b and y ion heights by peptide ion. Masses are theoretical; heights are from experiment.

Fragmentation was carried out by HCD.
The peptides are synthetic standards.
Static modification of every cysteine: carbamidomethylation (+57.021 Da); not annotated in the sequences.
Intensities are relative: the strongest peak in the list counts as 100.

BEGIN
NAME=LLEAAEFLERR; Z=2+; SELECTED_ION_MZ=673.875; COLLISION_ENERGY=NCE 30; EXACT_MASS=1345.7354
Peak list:
- 175.119  61 "y1"
- 227.175  65 "b2"
- 331.220  100 "y2"
- 356.218  25 "b3"
- 360.711  22 "y5++"
- 427.255  11 "b4"
- 496.270  80 "y8++"
- 498.292  21 "b5"
- 560.791  55 "y9++"
- 617.333  21 "y10++"
- 627.335  9 "b6"
- 720.415  24 "y5"
- 774.403  9 "b7"
- 887.487  8 "b8"
- 920.495  7 "y7"
- 991.532  12 "y8"
- 1016.530  10 "b9"
- 1120.575  11 "y9"
- 1172.631  36 "b10"
END

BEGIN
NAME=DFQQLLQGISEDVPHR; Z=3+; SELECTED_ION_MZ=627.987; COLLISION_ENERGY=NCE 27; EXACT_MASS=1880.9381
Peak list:
- 175.119  11 "y1"
- 205.119  10 "y3++"
- 254.653  5 "y4++"
- 263.103  38 "b2"
- 312.178  6 "y2"
- 376.688  3 "y6++"
- 391.161  29 "b3"
- 409.231  100 "y3"
- 420.204  26 "y7++"
- 476.746  4 "y8++"
- 505.257  27 "y9++"
- 508.299  30 "y4"
- 519.220  27 "b4"
- 569.286  37 "y10++"
- 623.326  26 "y5"
- 625.828  68 "y11++"
- 632.304  29 "b5"
- 682.370  41 "y12++"
- 745.388  13 "b6"
- 746.399  53 "y13++"
- 752.369  20 "y6"
- 810.429  29 "y14++"
- 839.401  98 "y7"
- 873.446  3 "b7"
- 930.468  14 "b8"
- 952.485  8 "y8"
- 1009.506  44 "y9"
- 1043.552  3 "b9"
- 1137.565  14 "y10"
- 1250.649  6 "y11"
- 1363.733  2 "y12"
END

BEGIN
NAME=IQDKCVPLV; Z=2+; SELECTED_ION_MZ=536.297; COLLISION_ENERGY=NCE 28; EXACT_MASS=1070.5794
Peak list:
- 118.086  18 "y1"
- 231.170  12 "y2"
- 242.150  29 "b2"
- 323.155  1 "b5++"
- 328.223  82 "y3"
- 357.177  9 "b3"
- 372.689  11 "b6++"
- 421.215  54 "b7++"
- 427.292  3 "y4"
- 477.758  11 "b8++"
- 479.755  5 "y8++"
- 485.272  4 "b4"
- 645.302  15 "b5"
- 715.417  5 "y6"
- 744.371  100 "b6"
- 830.444  43 "y7"
- 841.424  9 "b7"
- 954.508  22 "b8"
- 958.503  11 "y8"
END

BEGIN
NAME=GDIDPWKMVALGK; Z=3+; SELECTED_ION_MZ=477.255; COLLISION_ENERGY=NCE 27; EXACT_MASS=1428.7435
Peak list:
- 147.113  3 "y1"
- 173.056  14 "b2"
- 204.134  11 "y2"
- 286.140  3 "b3"
- 317.218  6 "y3"
- 373.733  2 "y7++"
- 388.255  14 "y4"
- 401.167  3 "b4"
- 466.773  6 "y8++"
- 487.324  7 "y5"
- 515.299  100 "y9++"
- 572.813  42 "y10++"
- 618.364  11 "y6"
- 629.355  34 "y11++"
- 684.299  1 "b6"
- 686.868  2 "y12++"
- 746.459  11 "y7"
- 812.394  2 "b7"
- 932.539  4 "y8"
- 943.434  4 "b8"
- 1029.591  4 "y9"
END

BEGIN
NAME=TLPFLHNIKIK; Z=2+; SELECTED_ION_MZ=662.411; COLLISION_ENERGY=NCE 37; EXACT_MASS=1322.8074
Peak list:
- 147.113  90 "y1"
- 215.139  44 "b2"
- 260.197  63 "y2"
- 376.742  22 "y6++"
- 388.292  27 "y3"
- 433.285  21 "y7++"
- 459.260  6 "b4"
- 501.376  17 "y4"
- 506.819  24 "y8++"
- 555.345  100 "y9++"
- 589.358  9 "b10++"
- 611.887  6 "y10++"
- 615.419  51 "y5"
- 752.478  84 "y6"
- 823.446  5 "b7"
- 865.562  53 "y7"
- 936.530  6 "b8"
- 1012.630  30 "y8"
- 1109.683  80 "y9"
END

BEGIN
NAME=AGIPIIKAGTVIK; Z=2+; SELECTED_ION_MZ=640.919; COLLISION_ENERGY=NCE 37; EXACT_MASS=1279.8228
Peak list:
- 129.066  3 "b2"
- 147.113  51 "y1"
- 242.150  9 "b3"
- 260.197  23 "y2"
- 339.203  15 "b4"
- 358.737  3 "y7++"
- 359.265  3 "y3"
- 415.279  7 "y8++"
- 452.287  3 "b5"
- 460.313  3 "y4"
- 471.821  9 "y9++"
- 517.334  23 "y5"
- 520.347  100 "y10++"
- 565.371  3 "b6"
- 588.372  54 "y6"
- 693.466  2 "b7"
- 716.466  62 "y7"
- 821.524  3 "b9"
- 829.551  94 "y8"
- 922.572  2 "b10"
- 942.635  22 "y9"
- 1039.687  73 "y10"
END

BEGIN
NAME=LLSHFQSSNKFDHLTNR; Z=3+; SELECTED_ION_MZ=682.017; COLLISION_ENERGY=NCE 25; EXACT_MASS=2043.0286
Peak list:
- 175.119  10 "y1"
- 227.175  33 "b2"
- 314.207  10 "b3"
- 320.680  33 "y5++"
- 378.193  7 "y6++"
- 390.210  21 "y3"
- 450.732  19 "b8++"
- 451.266  21 "b4"
- 451.728  14 "y7++"
- 503.294  21 "y4"
- 515.775  10 "y8++"
- 571.801  10 "b10++"
- 572.797  7 "y9++"
- 598.335  19 "b5"
- 616.313  12 "y10++"
- 640.353  52 "y5"
- 645.336  21 "b11++"
- 659.829  33 "y11++"
- 702.849  45 "b12++"
- 723.858  48 "y12++"
- 726.393  12 "b6"
- 755.379  31 "y6"
- 771.378  12 "b13++"
- 797.392  98 "y13++"
- 813.425  5 "b7"
- 827.920  14 "b14++"
- 865.922  24 "y14++"
- 900.457  36 "b8"
- 902.448  26 "y7"
- 909.438  100 "y15++"
- 965.980  5 "y16++"
- 1014.500  7 "b9"
- 1030.543  2 "y8"
- 1142.595  5 "b10"
- 1404.691  7 "b12"
END

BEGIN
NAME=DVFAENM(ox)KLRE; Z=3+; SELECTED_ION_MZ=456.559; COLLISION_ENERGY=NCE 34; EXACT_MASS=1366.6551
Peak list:
- 148.060  5 "y1"
- 215.103  52 "b2"
- 304.162  33 "y2"
- 403.713  29 "y6++"
- 417.246  33 "y3"
- 468.234  38 "y7++"
- 503.753  100 "y8++"
- 577.287  95 "y9++"
- 692.376  10 "y5"
- 806.419  19 "y6"
- 935.461  14 "y7"
- 1006.499  5 "y8"
END

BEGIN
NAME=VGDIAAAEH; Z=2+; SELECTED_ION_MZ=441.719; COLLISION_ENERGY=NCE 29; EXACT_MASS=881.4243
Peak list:
- 156.077  39 "y1"
- 157.097  31 "b2"
- 272.124  76 "b3"
- 285.119  23 "y2"
- 356.156  19 "y3"
- 385.208  6 "b4"
- 427.194  39 "y4"
- 498.231  100 "y5"
- 527.282  6 "b6"
- 611.315  28 "y6"
- 726.342  35 "y7"
- 783.363  88 "y8"
END

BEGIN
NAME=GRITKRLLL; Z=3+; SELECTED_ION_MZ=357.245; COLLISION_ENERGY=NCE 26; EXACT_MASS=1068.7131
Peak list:
- 132.102  33 "y1"
- 214.130  6 "b2"
- 214.634  1 "b4++"
- 245.186  4 "y2"
- 327.214  5 "b3"
- 356.732  40 "b6++"
- 372.261  1 "y6++"
- 413.275  34 "b7++"
- 428.262  4 "b4"
- 428.803  2 "y7++"
- 469.817  100 "b8++"
- 514.371  10 "y4"
- 556.357  1 "b5"
- 642.466  6 "y5"
- 743.514  1 "y6"
END

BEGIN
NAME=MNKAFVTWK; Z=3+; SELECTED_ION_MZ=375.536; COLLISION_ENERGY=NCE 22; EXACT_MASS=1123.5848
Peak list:
- 147.113  10 "y1"
- 217.624  4 "y3++"
- 246.091  3 "b2"
- 267.158  5 "y4++"
- 296.649  3 "b5++"
- 333.192  13 "y2"
- 340.692  2 "y5++"
- 346.183  2 "b6++"
- 374.186  2 "b3"
- 434.240  53 "y3"
- 440.258  15 "y7++"
- 497.279  100 "y8++"
- 533.308  23 "y4"
- 592.291  15 "b5"
- 680.377  11 "y5"
- 691.360  1 "b6"
- 751.414  18 "y6"
END

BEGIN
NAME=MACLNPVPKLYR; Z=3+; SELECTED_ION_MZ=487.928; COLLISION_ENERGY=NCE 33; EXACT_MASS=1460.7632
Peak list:
- 175.119  21 "y1"
- 203.085  16 "b2"
- 338.182  5 "y2"
- 338.711  15 "y5++"
- 363.116  11 "b3"
- 388.245  2 "y6++"
- 436.771  14 "y7++"
- 451.266  7 "y3"
- 476.200  3 "b4"
- 493.793  16 "y8++"
- 550.335  9 "y9++"
- 579.361  4 "y4"
- 590.242  17 "b5"
- 630.350  18 "y10++"
- 665.869  15 "y11++"
- 676.414  100 "y5"
- 687.295  3 "b6"
- 775.482  3 "y6"
- 872.535  49 "y7"
- 986.578  17 "y8"
- 1099.662  4 "y9"
END

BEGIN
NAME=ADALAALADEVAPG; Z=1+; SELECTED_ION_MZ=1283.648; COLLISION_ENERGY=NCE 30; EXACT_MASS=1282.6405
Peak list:
- 173.092  2 "y2"
- 187.071  3 "b2"
- 258.108  15 "b3"
- 343.198  4 "y4"
- 371.193  35 "b4"
- 442.230  65 "b5"
- 513.267  100 "b6"
- 626.351  58 "b7"
- 697.388  27 "b8"
- 812.415  18 "b9"
- 941.457  25 "b10"
- 1040.526  5 "b11"
END

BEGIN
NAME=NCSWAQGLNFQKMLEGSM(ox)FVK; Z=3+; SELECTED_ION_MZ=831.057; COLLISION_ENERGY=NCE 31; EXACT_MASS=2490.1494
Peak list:
- 147.113  16 "y1"
- 246.181  10 "y2"
- 275.081  100 "b2"
- 362.113  25 "b3"
- 393.250  8 "y3"
- 540.285  3 "y4"
- 593.304  4 "y10++"
- 627.317  4 "y5"
- 684.339  24 "y6"
- 783.353  3 "b13++"
- 787.889  12 "y13++"
- 813.381  25 "y7"
- 839.895  3 "b14++"
- 872.942  33 "y15++"
- 926.465  19 "y8"
- 936.971  22 "y16++"
- 972.490  47 "y17++"
- 1057.506  23 "y9"
- 1065.529  26 "y18++"
- 1109.045  36 "y19++"
- 1185.601  12 "y10"
- 1460.728  3 "y12"
END